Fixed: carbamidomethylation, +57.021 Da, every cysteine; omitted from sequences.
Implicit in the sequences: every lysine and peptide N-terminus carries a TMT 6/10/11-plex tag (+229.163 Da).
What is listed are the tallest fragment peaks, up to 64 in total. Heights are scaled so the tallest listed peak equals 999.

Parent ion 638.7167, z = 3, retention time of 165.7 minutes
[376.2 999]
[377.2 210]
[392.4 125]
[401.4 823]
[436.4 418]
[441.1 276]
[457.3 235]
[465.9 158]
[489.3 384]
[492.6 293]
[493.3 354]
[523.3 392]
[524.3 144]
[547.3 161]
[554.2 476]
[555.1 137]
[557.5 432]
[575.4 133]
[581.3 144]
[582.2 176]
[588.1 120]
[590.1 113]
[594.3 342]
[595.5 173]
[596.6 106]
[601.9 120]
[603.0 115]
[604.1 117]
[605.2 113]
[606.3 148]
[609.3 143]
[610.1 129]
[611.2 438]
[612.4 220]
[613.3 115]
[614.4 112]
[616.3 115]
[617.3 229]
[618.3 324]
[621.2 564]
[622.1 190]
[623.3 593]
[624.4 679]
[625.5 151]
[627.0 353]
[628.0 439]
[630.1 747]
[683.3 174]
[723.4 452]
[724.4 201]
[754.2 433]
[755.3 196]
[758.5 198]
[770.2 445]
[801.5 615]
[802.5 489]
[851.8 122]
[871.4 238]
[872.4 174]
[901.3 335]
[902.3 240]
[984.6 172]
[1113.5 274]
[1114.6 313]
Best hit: EAQSILLEPSQLK (confidence 99%)
Chemical formula: C80[13C]8H150N18[15N]2O26; Monoisotopic mass: 1913.1239 Da; Intensity explained: 30%; Backbone bonds with an ion: 6 of 12; Protein's organism: Mus musculus; Precursor neutral mass: 1913.128 Da
Ion assignments:
[376.2 999] <y1>
[377.2 210] <y1 isotope>
[392.4 125] <?>
[401.4 823] <y5++>
[436.4 418] <b6++>
[441.1 276] <?>
[457.3 235] <?>
[465.9 158] <y6++>
[489.3 384] <y2>
[492.6 293] <?>
[493.3 354] <?>
[523.3 392] <?>
[524.3 144] <?>
[547.3 161] <?>
[554.2 476] <?>
[555.1 137] <?>
[557.5 432] <b8++>
[575.4 133] <?>
[581.3 144] <?>
[582.2 176] <?>
[588.1 120] <?>
[590.1 113] <?>
[594.3 342] <?>
[595.5 173] <?>
[596.6 106] <?>
[601.9 120] <?>
[603.0 115] <?>
[604.1 117] <?>
[605.2 113] <?>
[606.3 148] <?>
[609.3 143] <?>
[610.1 129] <?>
[611.2 438] <?>
[612.4 220] <?>
[613.3 115] <?>
[614.4 112] <?>
[616.3 115] <?>
[617.3 229] <y3 or a4>
[618.3 324] <?>
[621.2 564] <?>
[622.1 190] <?>
[623.3 593] <?>
[624.4 679] <?>
[625.5 151] <?>
[627.0 353] <?>
[628.0 439] <?>
[630.1 747] <?>
[683.3 174] <?>
[723.4 452] <?>
[724.4 201] <?>
[754.2 433] <?>
[755.3 196] <?>
[758.5 198] <b5>
[770.2 445] <b12++>
[801.5 615] <y5>
[802.5 489] <?>
[851.8 122] <?>
[871.4 238] <b6>
[872.4 174] <?>
[901.3 335] <?>
[902.3 240] <?>
[984.6 172] <b7>
[1113.5 274] <b8>
[1114.6 313] <?>

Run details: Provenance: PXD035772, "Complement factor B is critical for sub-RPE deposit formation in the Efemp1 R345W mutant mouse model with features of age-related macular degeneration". Taxonomy: Mus musculus. Digestion was done with trypsin. Fragmentation by CID; spectra measured on Orbitrap Fusion Lumos. Fragments were measured at unit resolution, so match them within 0.5 m/z.